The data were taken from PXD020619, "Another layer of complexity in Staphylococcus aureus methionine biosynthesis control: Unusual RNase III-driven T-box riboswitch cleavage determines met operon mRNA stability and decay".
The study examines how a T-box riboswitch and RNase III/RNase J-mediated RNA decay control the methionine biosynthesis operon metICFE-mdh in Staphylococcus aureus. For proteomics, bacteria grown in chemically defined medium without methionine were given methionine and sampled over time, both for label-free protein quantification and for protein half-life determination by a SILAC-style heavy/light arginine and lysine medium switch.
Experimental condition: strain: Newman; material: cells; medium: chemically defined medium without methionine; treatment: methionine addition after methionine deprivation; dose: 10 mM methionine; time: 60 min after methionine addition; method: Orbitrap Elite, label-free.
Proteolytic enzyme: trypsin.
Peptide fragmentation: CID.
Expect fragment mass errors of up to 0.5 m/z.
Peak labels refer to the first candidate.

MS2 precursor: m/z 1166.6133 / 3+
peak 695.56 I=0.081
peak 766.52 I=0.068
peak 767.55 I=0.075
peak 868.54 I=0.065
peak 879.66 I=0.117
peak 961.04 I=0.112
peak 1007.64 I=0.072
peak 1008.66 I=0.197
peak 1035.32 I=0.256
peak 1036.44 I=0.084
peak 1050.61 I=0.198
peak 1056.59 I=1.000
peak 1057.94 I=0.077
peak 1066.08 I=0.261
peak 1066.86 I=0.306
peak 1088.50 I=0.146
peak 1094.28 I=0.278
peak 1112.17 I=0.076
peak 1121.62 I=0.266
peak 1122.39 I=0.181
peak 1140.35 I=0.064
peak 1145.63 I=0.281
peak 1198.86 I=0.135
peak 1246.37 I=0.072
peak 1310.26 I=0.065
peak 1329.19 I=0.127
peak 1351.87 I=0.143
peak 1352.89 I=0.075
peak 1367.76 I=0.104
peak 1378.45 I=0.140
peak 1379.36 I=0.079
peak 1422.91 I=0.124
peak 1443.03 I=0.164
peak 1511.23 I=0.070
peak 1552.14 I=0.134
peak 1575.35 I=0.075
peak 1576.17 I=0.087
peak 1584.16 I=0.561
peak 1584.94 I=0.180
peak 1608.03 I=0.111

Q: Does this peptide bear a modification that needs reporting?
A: Yes, the following: oxidation on M9.

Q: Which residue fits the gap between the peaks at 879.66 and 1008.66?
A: Gap: 129.00 | Match: glutamate (E) | Residue mass: 129.04

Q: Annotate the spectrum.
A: y6+ at 695.56, y7+ at 766.52, y8+ at 879.66, y9+ at 1008.66, y12+ at 1351.87, y13+ at 1422.91, y15+ at 1608.03, y16++ at 868.54, y19++ at 961.04, y21++ at 1066.08, y23++ at 1198.86, y25++ at 1329.19, y26++ at 1378.45, y27++ at 1443.03, y30++ at 1584.16, y30+++ at 1056.59, y31+++ at 1094.28, b12+ at 1367.76, b25++ at 1310.26, y12+ iso1 at 1352.89

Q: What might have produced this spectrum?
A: FALPNAEVM[Oxidation]IHQPLGGAQGQATEIEIAANHILK, 0.99

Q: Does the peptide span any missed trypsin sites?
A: No missed sites.

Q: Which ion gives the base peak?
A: It is y30+++ at m/z 1056.59: the last 30 residues (PNAEVMIHQPLGGAQGQATEIEIAANHILK), charge 3+.

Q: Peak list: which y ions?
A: y6, y7, y8, y9, y12, y13, y15, y16, y19, y21, y23, y25, y26, y27, y30 and y31.

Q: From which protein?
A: ATP-dependent Clp protease proteolytic subunit (clpP, A6QF76), residues 113 to 145.